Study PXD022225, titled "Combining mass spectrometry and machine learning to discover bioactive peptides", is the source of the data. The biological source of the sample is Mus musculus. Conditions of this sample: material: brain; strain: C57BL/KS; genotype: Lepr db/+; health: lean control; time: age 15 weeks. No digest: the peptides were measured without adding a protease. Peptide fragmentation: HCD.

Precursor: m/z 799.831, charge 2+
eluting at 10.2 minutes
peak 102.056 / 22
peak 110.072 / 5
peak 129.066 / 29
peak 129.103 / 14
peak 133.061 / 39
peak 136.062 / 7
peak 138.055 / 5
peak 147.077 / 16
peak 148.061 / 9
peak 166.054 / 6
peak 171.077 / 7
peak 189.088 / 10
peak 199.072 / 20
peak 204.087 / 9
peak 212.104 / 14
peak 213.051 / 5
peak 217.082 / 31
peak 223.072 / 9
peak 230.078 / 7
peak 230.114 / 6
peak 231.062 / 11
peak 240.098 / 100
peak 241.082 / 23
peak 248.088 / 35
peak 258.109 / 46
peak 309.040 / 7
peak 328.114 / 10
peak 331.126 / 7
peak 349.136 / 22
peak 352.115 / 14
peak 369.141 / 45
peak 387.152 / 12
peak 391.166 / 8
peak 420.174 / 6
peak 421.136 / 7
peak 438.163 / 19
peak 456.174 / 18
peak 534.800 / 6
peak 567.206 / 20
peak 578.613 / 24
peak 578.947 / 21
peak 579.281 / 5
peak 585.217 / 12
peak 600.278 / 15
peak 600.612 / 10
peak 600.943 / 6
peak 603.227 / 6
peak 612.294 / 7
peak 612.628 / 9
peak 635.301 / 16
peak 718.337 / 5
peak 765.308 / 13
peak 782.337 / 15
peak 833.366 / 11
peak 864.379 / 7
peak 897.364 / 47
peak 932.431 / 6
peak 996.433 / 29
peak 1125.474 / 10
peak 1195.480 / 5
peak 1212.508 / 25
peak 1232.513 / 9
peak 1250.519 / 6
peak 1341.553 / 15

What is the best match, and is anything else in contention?
EQESEVDM(ox)KSATDN, 99%

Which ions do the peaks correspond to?
b2-H2O = 240.098 | y8 = 897.364 | b2 = 258.109 | b3-H2O = 369.141 | y1 = 133.061 | y2 = 248.088 | int(ES) = 217.082 | y9 = 996.433 | y11 = 1212.508 | b2-NH3 = 241.082 | y3 = 349.136 | a1 = 102.056 | int(ES-H2O) = 199.072 | b4-H2O = 456.174 | y6 = 635.301 | y12 = 1341.553 | y7 = 782.337 | y7-NH3 = 765.308 | b5-H2O = 585.217 | b3 = 387.152 | y8-CH4SO = 833.366 | y2-NH3 = 231.062 | y10 = 1125.474 | int(ES-CO) = 189.088 | b11-H2O = 1232.513 | int(DM(ox)K) = 391.166 | y3-H2O = 331.126 | y2-H2O = 230.078 | y9-CH4SO = 932.431 | b11 = 1250.519 | y4 = 420.174 | b5 = 603.227 | a2 = 230.114 | y11-NH3 = 1195.480 | y7-CH4SO = 718.337

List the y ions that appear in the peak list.
y1, y2, y3, y4, y6, y7, y8, y9, y10, y11 and y12.